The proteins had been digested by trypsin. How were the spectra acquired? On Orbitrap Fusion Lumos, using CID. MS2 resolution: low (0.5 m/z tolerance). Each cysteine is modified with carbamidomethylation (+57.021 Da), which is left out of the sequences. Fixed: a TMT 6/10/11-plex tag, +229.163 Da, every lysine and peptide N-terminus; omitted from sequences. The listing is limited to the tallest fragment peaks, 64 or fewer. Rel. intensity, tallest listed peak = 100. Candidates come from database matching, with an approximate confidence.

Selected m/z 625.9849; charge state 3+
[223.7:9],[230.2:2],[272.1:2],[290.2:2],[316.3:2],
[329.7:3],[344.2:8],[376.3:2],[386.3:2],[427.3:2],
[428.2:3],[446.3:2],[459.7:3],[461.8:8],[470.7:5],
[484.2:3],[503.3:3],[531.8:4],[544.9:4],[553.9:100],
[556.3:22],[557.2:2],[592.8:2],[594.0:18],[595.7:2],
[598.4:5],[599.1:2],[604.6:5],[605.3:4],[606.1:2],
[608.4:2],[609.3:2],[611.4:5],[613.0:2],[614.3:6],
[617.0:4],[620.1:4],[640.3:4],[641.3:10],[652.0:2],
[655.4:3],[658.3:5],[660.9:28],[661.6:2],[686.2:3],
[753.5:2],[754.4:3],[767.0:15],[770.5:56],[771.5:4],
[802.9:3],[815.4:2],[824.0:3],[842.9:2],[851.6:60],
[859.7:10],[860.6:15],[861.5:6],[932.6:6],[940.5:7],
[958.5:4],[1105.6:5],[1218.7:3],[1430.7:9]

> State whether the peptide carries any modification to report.
None.

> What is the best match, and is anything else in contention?
NPDVDTSFLPDRDR 99%

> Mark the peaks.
[(553.9, "y9^2"), (851.6, "b13^2"), (770.5, "b5"), (660.9, "y11^2"), (556.3, "b3"), (767.0, "y13^2"), (641.3, "y5-NH3"), (223.7, "y3^2"), (1430.7, "b11"), (344.2, "b1"), (940.5, "b7-H2O"), (1105.6, "b8"), (658.3, "y5"), (470.7, "b7-H2O^2"), (611.4, "y10^2"), (640.3, "y5-H2O"), (958.5, "b7"), (655.4, "b4"), (459.7, "y7^2"), (428.2, "y3-H2O"), (1218.7, "b9"), (754.4, "y6-NH3"), (503.3, "y8^2"), (329.7, "y5^2"), (272.1, "y2-H2O"), (446.3, "y3"), (290.2, "y2"), (557.2, "b3+i")]

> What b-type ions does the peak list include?
b1, b3, b4, b5, b7, b8, b9, b11 and b13.

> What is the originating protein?
Protein FAM50A (FAM50A, Q14320), residues 159 to 172 (not unique: other genes encoding it, 1).

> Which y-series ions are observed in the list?
y2, y3, y5, y7, y8, y9, y10, y11 and y13.